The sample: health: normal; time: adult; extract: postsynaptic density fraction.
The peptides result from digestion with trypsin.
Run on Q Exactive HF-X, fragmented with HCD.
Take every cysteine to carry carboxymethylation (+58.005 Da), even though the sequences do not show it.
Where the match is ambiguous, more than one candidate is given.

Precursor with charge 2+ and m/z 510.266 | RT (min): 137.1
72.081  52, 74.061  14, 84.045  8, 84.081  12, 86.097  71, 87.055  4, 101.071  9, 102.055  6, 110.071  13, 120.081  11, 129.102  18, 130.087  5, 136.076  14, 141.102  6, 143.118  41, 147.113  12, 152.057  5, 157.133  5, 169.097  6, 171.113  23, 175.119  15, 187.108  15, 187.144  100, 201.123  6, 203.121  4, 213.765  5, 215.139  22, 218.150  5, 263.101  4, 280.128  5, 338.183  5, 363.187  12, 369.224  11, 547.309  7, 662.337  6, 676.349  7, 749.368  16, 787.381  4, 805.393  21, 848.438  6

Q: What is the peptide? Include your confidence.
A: TLEEALSEK (99%)

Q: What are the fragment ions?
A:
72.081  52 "?", 74.061  14 "a1", 84.045  8 "E-H2O immonium", 84.081  12 "K-NH3 immonium", 86.097  71 "L/I immonium", 87.055  4 "?", 101.071  9 "?", 102.055  6 "E immonium", 110.071  13 "?", 120.081  11 "?", 129.102  18 "y1-H2O", 130.087  5 "y1-NH3", 136.076  14 "?", 141.102  6 "?", 143.118  41 "?", 147.113  12 "y1", 152.057  5 "?", 157.133  5 "?", 169.097  6 "?", 171.113  23 "?", 175.119  15 "?", 187.108  15 "?", 187.144  100 "a2", 201.123  6 "int(LS)", 203.121  4 "?", 213.765  5 "?", 215.139  22 "b2", 218.150  5 "?", 263.101  4 "?", 280.128  5 "?", 338.183  5 "?", 363.187  12 "y3", 369.224  11 "?", 547.309  7 "y5", 662.337  6 "?", 676.349  7 "y6", 749.368  16 "?", 787.381  4 "y7-H2O", 805.393  21 "y7", 848.438  6 "?"

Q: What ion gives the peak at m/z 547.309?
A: Ion: y5. m/z: 547.309. Corresponds to the last 5 residues (ALSEK), charge 1+.